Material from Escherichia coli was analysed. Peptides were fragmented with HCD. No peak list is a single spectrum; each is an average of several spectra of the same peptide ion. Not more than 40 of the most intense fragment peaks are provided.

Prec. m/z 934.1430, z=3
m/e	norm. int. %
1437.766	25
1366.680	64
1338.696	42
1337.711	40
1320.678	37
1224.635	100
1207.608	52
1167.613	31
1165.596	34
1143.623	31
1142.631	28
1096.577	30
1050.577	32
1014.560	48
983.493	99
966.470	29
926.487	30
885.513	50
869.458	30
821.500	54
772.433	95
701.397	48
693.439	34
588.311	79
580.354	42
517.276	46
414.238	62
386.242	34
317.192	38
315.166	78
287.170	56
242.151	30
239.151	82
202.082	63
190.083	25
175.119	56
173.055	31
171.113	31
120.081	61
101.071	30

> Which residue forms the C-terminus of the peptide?
Arginine, written R.

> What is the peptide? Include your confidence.
SGGLVVNDIAQLAG(ox)MSEQEIALAAEAAR
Estimated probability: 99%

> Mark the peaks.
immonium Q 101.071 | y1 175.119 | b3 202.082 | a4 287.170 | b4 315.166 | y3 317.192 | a5 386.242 | b5 414.238 | y5 517.276 | y6 588.311 | y7 701.397 | y8 772.433 | y9 885.513 | b10 926.487 | y10 1014.560 | y11 1142.631 | y11+i 1143.623